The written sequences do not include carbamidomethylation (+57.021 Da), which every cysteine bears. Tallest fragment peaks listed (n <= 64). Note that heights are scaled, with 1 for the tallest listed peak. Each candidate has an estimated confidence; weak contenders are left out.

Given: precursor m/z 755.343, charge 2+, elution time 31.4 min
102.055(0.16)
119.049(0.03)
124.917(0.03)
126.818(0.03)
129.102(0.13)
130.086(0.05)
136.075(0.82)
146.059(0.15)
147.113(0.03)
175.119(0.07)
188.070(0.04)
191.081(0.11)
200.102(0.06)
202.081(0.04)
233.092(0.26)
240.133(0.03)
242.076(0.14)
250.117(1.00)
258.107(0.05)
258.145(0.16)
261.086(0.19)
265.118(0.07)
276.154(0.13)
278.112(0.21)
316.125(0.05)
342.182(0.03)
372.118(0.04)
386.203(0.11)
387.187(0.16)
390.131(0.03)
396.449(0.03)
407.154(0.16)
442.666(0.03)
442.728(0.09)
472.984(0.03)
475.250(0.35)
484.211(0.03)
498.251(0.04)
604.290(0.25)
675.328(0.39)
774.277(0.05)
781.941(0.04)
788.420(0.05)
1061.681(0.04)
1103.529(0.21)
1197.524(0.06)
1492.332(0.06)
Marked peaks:
y1: 147.11
y2: 276.15
y4: 475.25
y5: 604.29
y6: 675.33
y7: 788.42
y10: 1103.53
b2: 278.11
b3: 407.15
y1-H2O: 129.10
y1-NH3: 130.09
y2-H2O: 258.15
y3-H2O: 386.20
y3-NH3: 387.19
y8-H2O++: 442.73
b2-NH3: 261.09
b3-NH3: 390.13
a2: 250.12
AQ internal: 200.10
SN internal: 202.08
QE internal: 258.11
SNN internal: 316.13
imm. E: 102.06
imm. Y: 136.08
Peptide matches:
1. NYESNNLAEAQEK (confident)
Monoisotopic mass: 1508.6743 Da; Matched intensity: 77%; Backbone bonds with an ion: 8 of 12; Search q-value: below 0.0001; Protein: Treponemal membrane protein A (HMPREF9195_01440, A0AA87NPU8); Residues: 93-105; Order not shown by the fragments: N1-Y2, S4-N6, A10-Q11

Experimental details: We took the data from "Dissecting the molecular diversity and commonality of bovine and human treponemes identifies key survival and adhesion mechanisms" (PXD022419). Sample conditions: material: cell pellet. Digestion protease: trypsin. Instrument = Q Exactive.